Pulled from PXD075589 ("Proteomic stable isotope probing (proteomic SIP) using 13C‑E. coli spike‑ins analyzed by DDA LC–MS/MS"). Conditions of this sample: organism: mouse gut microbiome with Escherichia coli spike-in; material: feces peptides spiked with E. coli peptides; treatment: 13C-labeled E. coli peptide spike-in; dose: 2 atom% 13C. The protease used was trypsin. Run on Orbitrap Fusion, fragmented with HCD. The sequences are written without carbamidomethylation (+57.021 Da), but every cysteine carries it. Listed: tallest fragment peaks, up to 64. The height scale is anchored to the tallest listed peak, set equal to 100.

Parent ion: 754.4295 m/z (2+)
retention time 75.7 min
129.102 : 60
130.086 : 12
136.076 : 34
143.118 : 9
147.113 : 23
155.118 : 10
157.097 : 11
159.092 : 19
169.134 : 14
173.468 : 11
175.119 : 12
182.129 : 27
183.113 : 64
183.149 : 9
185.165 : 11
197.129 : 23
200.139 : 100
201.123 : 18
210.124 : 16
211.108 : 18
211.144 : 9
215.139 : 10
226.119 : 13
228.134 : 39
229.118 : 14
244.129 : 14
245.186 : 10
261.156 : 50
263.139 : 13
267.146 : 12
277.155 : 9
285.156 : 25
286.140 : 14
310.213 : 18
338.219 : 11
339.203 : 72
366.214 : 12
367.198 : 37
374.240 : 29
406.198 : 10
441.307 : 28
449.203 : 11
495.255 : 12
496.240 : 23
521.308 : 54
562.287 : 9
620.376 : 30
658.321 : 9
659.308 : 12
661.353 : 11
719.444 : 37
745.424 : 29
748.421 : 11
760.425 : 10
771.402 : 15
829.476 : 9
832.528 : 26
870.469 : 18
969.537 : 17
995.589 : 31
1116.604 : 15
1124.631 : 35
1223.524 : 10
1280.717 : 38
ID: QVGVQ(+0.98)YIVVFLNK
Estimated confidence: firm, 99%
Chemical formula: C72H114N16O19
Backbone bonds with an ion: 11 of 12
Observed mass: 1506.844 Da
Order not shown by the fragments: Q1-V2
Ions assigned:
200.139  a2
129.102  y1-H2O
521.308  y4
261.156  y2
228.134  b2
1280.717  y11
367.198  b4-NH3
719.444  y6
1124.631  y9
136.076  immonium Y
995.589  y8
620.376  y5
374.240  y3
745.424  precursor-H2O++
832.528  y7
285.156  b3
147.113  y1
496.240  b5-NH3
870.469  b8-H2O
211.108  b2-NH3
201.123  VQ(+0.98)-CO internal
969.537  b9-H2O
210.124  b2-H2O
771.402  b7-H2O
1116.604  b10-H2O
286.140  GVQ(+0.98) internal
244.129  y2-NH3
229.118  VQ(+0.98) internal
267.146  b3-H2O
659.308  b6-NH3
495.255  b5-H2O
366.214  b4-H2O
130.086  y1-NH3
157.097  VG internal
449.203  GVQ(+0.98)Y internal
406.198  Q(+0.98)YI internal
658.321  b6-H2O
277.155  YI internal